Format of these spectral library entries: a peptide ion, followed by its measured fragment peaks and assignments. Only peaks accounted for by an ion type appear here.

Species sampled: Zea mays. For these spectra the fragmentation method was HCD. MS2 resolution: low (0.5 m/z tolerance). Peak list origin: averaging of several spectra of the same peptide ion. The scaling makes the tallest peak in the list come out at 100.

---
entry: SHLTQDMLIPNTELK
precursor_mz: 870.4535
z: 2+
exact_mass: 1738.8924
mz: [197.1, 225.0, 490.2, 701.3, 795.3, 813.3, 898.4, 926.4, 1039.4, 1040.4, 1301.6, 1402.6, 1403.7]
intensity: [10.62, 75.49, 9.30, 100.00, 4.27, 11.08, 4.62, 23.50, 28.42, 12.31, 5.83, 15.56, 6.20]
ion: ["a2", "b2", "y4", "y6", "b7-H2O", "b7", "a8", "b8", "b9", "b9 isotope", "y11", "y12", "y12 isotope"]
Match confidence: 0.99

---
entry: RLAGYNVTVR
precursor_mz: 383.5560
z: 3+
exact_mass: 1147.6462
mz: [136.1, 157.2, 158.2, 175.2, 242.3, 257.2, 270.3, 274.3, 313.3, 341.3, 370.4, 375.3, 398.4, 399.3, 474.4, 475.4, 561.4, 562.4, 571.4, 572.4, 588.4, 675.5, 676.4]
intensity: [100.00, 9.89, 12.45, 54.93, 6.92, 9.66, 12.34, 31.49, 8.07, 13.11, 19.81, 62.89, 77.69, 10.91, 19.38, 3.46, 32.59, 7.46, 15.95, 3.83, 11.56, 40.04, 9.17]
ion: ["imm Y", "y1-H2O", "y1-NH3", "y1", "a2", "y2-NH3", "b2", "y2", "a3", "b3", "a4", "y3", "b4", "b4 isotope", "y4", "y4 isotope", "b5", "b5 isotope", "y5-NH3", "y5-NH3 isotope", "y5", "b6", "b6 isotope"]
Match confidence: 0.99

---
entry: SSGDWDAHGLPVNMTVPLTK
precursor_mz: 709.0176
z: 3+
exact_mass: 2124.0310
mz: [361.3, 440.4, 458.4, 459.4, 550.5, 658.5, 704.2, 739.4, 789.6, 856.4, 886.6, 895.5, 903.6, 904.6, 913.4, 914.5, 939.5, 998.5, 1008.5, 1026.5, 1027.5, 1082.6, 1099.7, 1100.7, 1222.6, 1269.8, 1336.7]
intensity: [4.43, 9.09, 100.00, 19.81, 8.69, 23.50, 4.90, 9.63, 16.54, 4.92, 4.99, 5.24, 32.67, 11.43, 16.30, 7.90, 7.71, 9.81, 6.99, 35.96, 13.87, 4.48, 18.96, 7.67, 5.89, 5.72, 3.14]
ion: ["y3", "y4-H2O", "y4", "y4 isotope", "y10 2+", "y6", "y13 2+", "y14 2+", "y7", "b8", "y8-NH3", "b9-H2O", "y8", "y8 isotope", "b9", "b9 isotope", "b18 2+", "a10", "b10-H2O", "b10", "b10 isotope", "y10-NH3", "y10", "y10 isotope", "b12", "y12", "b13"]
Match confidence: 0.99

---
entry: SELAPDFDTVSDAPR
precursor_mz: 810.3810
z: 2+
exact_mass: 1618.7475
mz: [175.2, 189.2, 199.2, 217.1, 272.2, 312.2, 330.2, 343.2, 383.4, 401.4, 458.3, 545.4, 610.5, 644.5, 745.5, 746.5, 860.6, 861.5, 1007.6, 1008.6, 1122.7, 1219.6, 1220.6, 1290.7]
intensity: [14.84, 15.60, 7.78, 64.60, 14.98, 6.29, 46.90, 27.88, 8.30, 7.71, 7.90, 15.30, 30.40, 6.85, 25.12, 7.48, 23.17, 10.53, 25.00, 10.82, 13.20, 100.00, 48.17, 12.65]
ion: ["y1", "a2", "b2-H2O", "b2", "y2", "b3-H2O", "b3", "y3", "b4-H2O", "b4", "y4", "y5", "y11 2+", "y6", "y7", "y7 isotope", "y8", "y8 isotope", "y9", "y9 isotope", "y10", "y11", "y11 isotope", "y12"]
Match confidence: 0.99

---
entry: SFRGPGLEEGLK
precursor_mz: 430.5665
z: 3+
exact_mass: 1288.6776
mz: [147.1, 207.2, 235.2, 260.3, 292.8, 317.3, 391.3, 392.3, 428.4, 446.3, 448.3, 449.3, 528.4, 557.4, 575.4, 576.3, 584.4, 602.3, 603.4, 715.5, 716.5, 745.5, 746.6]
intensity: [50.63, 32.37, 3.57, 15.10, 16.24, 34.77, 17.97, 3.98, 17.91, 25.66, 30.40, 5.22, 16.85, 24.23, 40.92, 7.47, 5.14, 100.00, 16.03, 19.35, 4.51, 17.57, 5.03]
ion: ["y1", "a2", "b2", "y2", "b6-H2O 2+", "y3", "b3", "b3 isotope", "y4-H2O", "y4", "b4", "b4 isotope", "y10 2+", "y5-H2O", "y5", "y5 isotope", "b6-H2O", "b6", "b6 isotope", "b7", "b7 isotope", "y7", "y7 isotope"]
Match confidence: 0.99